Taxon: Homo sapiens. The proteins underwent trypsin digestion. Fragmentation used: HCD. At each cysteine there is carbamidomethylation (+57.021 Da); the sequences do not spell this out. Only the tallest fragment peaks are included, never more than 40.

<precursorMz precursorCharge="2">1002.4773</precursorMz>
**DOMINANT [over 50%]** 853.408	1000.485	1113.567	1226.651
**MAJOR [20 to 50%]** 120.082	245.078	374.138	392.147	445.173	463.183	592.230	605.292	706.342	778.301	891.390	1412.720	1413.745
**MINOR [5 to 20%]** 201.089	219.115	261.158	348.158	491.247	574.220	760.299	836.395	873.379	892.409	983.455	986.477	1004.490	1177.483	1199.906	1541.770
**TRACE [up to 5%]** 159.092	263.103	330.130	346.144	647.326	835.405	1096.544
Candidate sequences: {"EDFAEWLLFFTNTENK": "confident"}
Mass error: +4.4 ppm; Share of listed intensity explained: 94%; Bonds covered: 12 of 15; Measured neutral mass: 2002.940 Da
Assignments:
* 120.08 = imm(F)
* 159.09 = imm(W)
* 201.09 = int. AE
* 219.12 = int. FA
* 245.08 = b2
* 261.16 = y2
* 263.10 = int. DF
* 348.16 = int. FAE
* 374.14 = b3-H2O
* 392.15 = b3
* 445.17 = b4-H2O
* 463.18 = b4
* 491.25 = y4
* 574.22 = b5-H2O
* 592.23 = b5
* 605.29 = y5
* 706.34 = y6
* 760.30 = b6-H2O
* 778.30 = b6
* 835.41 = y7-H2O
* 836.40 = y7-NH3
* 853.41 = y7
* 873.38 = b7-H2O
* 891.39 = b7
* 983.46 = y8-NH3
* 986.48 = b8-H2O
* 1000.49 = y8
* 1004.49 = b8
* 1096.54 = y9-NH3
* 1113.57 = y9
* 1226.65 = y10
* 1412.72 = y11
* 1541.77 = y12